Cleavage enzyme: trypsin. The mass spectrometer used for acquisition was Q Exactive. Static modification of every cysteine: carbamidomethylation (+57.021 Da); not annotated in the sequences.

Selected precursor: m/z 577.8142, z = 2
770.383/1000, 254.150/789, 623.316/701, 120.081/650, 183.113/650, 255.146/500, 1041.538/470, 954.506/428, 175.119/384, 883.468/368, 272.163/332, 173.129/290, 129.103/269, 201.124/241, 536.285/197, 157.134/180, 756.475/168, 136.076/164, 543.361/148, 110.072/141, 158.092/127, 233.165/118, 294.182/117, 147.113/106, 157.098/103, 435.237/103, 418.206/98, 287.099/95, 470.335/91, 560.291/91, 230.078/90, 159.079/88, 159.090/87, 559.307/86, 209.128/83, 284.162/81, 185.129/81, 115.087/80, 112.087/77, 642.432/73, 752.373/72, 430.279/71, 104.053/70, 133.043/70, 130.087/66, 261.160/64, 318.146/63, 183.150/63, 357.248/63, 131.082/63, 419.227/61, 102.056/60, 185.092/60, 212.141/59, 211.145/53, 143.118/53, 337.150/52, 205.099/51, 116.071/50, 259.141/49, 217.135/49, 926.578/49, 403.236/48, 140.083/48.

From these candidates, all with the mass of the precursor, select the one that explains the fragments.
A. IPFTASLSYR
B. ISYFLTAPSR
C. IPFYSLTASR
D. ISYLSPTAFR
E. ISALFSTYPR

Which one? E, ISALFSTYPR.

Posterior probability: 99%
Peak annotations:
112.087	imm(R-NH3)
120.081	imm(F)
136.076	imm(Y)
157.134	int(AL-CO)
158.092	y_1-NH3
173.129	a_2
175.119	y_1
183.113	b_2-H2O
185.129	int(AL)
201.124	b_2
233.165	int(LF-CO)
254.150	b_3-H2O
255.146	y_2-NH3
261.160	int(LF)
272.163	b_3
418.206	y_3-NH3
419.227	int(SALF)
435.237	y_3
536.285	y_4
623.316	y_5
752.373	y_6-H2O
770.383	y_6
883.468	b_8
954.506	y_8
1041.538	y_9